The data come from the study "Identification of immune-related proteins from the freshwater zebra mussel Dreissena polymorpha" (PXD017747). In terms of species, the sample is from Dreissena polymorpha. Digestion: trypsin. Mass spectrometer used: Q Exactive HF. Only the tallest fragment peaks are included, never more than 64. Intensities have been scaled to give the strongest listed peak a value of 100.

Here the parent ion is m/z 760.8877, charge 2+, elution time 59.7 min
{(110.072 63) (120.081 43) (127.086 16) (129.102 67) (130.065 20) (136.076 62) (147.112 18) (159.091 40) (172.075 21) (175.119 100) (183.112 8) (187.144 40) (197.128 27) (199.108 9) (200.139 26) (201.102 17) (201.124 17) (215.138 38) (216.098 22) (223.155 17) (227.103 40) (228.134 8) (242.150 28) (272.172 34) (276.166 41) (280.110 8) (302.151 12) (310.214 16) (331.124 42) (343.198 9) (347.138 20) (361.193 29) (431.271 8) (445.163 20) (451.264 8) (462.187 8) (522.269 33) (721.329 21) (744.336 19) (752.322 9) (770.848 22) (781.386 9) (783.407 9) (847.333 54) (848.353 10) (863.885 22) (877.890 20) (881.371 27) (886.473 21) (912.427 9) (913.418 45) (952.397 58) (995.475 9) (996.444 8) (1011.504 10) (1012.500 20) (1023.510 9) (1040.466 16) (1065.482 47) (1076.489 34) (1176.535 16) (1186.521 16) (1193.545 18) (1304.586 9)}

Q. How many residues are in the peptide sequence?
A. It contains 13 residues.

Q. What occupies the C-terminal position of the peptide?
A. Arginine, i.e. R.

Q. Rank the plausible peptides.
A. ITIQLAEDDSYPR
Conf.: 90%

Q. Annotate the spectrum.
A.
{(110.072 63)[n/a] (120.081 43)[n/a] (127.086 16)[n/a] (129.102 67)[n/a] (130.065 20)[n/a] (136.076 62)[imm Y] (147.112 18)[n/a] (159.091 40)[n/a] (172.075 21)[n/a] (175.119 100)[y1] (183.112 8)[n/a] (187.144 40)[a2] (197.128 27)[b2-18] (199.108 9)[n/a] (200.139 26)[n/a] (201.102 17)[n/a] (201.124 17)[n/a] (215.138 38)[b2] (216.098 22)[n/a] (223.155 17)[n/a] (227.103 40)[n/a] (228.134 8)[n/a] (242.150 28)[n/a] (272.172 34)[y2] (276.166 41)[n/a] (280.110 8)[n/a] (302.151 12)[n/a] (310.214 16)[b3-18] (331.124 42)[n/a] (343.198 9)[TIQ internal] (347.138 20)[n/a] (361.193 29)[n/a] (431.271 8)[n/a] (445.163 20)[n/a] (451.264 8)[n/a] (462.187 8)[n/a] (522.269 33)[y4] (721.329 21)[n/a] (744.336 19)[n/a] (752.322 9)[y6] (770.848 22)[n/a] (781.386 9)[n/a] (783.407 9)[n/a] (847.333 54)[n/a] (848.353 10)[n/a] (863.885 22)[n/a] (877.890 20)[n/a] (881.371 27)[y7] (886.473 21)[n/a] (912.427 9)[n/a] (913.418 45)[n/a] (952.397 58)[y8] (995.475 9)[n/a] (996.444 8)[n/a] (1011.504 10)[n/a] (1012.500 20)[n/a] (1023.510 9)[n/a] (1040.466 16)[n/a] (1065.482 47)[y9] (1076.489 34)[n/a] (1176.535 16)[y10-17] (1186.521 16)[n/a] (1193.545 18)[y10] (1304.586 9)[n/a]}

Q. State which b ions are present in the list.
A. b2.

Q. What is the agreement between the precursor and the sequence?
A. With a calculated m/z of 760.8832, the error comes to +5.9 ppm.

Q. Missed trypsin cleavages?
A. None present.

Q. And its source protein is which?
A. Exocyst complex component 1 (DPMN_109913, A0A9D4KBF1), residues 340 to 352.